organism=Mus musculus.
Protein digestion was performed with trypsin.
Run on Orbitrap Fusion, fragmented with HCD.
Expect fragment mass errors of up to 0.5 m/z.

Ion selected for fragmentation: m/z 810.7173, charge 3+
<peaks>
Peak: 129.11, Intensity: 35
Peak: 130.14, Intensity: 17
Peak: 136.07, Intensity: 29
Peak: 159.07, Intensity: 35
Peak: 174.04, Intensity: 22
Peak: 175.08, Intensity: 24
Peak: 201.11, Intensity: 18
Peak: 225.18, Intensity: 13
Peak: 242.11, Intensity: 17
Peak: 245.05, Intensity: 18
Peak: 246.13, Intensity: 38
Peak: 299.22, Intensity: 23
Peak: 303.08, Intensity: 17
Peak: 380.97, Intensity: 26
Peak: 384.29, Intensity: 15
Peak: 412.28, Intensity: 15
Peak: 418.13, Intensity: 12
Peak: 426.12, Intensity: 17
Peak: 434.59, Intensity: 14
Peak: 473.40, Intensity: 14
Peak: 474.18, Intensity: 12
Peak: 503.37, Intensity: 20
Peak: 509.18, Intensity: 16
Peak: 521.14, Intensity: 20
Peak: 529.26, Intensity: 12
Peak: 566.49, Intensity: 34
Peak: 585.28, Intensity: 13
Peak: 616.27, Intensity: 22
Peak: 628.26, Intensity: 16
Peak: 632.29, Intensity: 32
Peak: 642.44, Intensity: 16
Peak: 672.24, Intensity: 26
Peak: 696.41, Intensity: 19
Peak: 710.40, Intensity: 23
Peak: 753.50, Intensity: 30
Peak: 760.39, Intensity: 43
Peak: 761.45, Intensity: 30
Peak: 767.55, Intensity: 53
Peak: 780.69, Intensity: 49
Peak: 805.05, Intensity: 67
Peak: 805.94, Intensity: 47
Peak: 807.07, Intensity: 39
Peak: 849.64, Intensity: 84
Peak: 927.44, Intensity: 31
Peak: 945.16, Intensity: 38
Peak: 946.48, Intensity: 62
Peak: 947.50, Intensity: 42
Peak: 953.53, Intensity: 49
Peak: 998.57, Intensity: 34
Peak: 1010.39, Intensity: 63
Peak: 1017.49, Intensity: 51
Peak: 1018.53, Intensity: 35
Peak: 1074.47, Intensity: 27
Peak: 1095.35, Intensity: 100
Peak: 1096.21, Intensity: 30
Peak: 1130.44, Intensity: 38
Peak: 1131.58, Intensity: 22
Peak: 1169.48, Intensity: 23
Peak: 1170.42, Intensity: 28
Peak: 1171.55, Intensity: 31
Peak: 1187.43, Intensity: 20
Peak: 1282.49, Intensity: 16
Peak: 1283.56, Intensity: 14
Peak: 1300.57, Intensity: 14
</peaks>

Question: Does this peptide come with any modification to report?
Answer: Yes. Modification entry: acetylation on the N-terminus.

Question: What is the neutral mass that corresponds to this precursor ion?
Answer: 2429.130 Da, found by subtracting 1.00728 from the m/z and multiplying the difference by 3.

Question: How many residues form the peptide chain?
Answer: 22 residues long.

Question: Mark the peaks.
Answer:
m/z 175.08: y1
m/z 246.13: y2
m/z 503.37: y4
m/z 632.29: y5
m/z 760.39: y6
m/z 380.97: y6^2
m/z 946.48: y8
m/z 1017.49: y9
m/z 509.18: y9^2
m/z 1130.44: y10
m/z 780.69: y15^2
m/z 566.49: y16^3
m/z 174.04: b1
m/z 303.08: b2
m/z 418.13: b3
m/z 521.14: b4
m/z 1187.43: b11
m/z 1300.57: b12
m/z 1170.42: b11-NH3
m/z 585.28: b11-H2O^2
m/z 1282.49: b12-H2O
m/z 805.05: p-H2O^3
m/z 947.50: y8 isotope
m/z 1018.53: y9 isotope
m/z 1131.58: y10 isotope
m/z 1283.56: b12-H2O isotope

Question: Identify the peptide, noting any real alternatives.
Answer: [Acetyl]-MEDCNVHSAASILASVKEQEAR, probability 99%

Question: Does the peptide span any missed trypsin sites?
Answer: Missed cleavage count: 1; located after K17.

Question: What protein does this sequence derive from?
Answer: Splicing regulator ARVCF (Arvcf, P98203), residues 1 to 22.